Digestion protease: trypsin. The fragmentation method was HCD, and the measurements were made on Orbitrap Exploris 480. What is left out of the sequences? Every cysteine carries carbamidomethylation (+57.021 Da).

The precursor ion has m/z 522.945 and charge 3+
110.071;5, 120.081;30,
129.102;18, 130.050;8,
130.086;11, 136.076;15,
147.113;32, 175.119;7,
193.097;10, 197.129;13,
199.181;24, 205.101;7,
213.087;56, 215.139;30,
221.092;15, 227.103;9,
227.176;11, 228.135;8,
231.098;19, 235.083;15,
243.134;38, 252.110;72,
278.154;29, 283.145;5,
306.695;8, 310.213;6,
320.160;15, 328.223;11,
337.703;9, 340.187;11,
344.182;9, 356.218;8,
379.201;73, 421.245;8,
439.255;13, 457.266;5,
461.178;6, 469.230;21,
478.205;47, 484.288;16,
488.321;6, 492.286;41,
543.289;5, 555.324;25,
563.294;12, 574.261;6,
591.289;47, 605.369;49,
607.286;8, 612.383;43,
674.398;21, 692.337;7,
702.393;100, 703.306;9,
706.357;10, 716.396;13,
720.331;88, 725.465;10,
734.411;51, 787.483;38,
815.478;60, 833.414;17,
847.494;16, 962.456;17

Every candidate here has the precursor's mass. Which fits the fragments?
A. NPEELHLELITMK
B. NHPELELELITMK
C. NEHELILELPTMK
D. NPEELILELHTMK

B
Count of matched b and y ions: 10 for A, 13 for B, 3 for C and 3 for D.

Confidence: 0.99
Fragment assignments:
147.113,y1
278.154,y2
379.201,y3
492.286,y4
605.369,y5
734.411,y6
847.494,y7
252.110,b2
478.205,b4
591.289,b5
720.331,b6
833.414,b7
962.456,b8
129.102,y1-18
130.086,y1-17
716.396,y6-18
235.083,b2-17
461.178,b4-17
574.261,b5-17
703.306,b6-17
563.294,a5
692.337,a6
197.129,internal IT-18
199.181,internal LI-28
215.139,internal IT
227.103,internal PE
227.176,internal LI
243.134,internal EL
310.213,internal LIT-18
328.223,internal LIT
340.187,internal PEL
356.218,internal LEL
457.266,internal ELIT
469.230,internal PELE
110.071,imm. H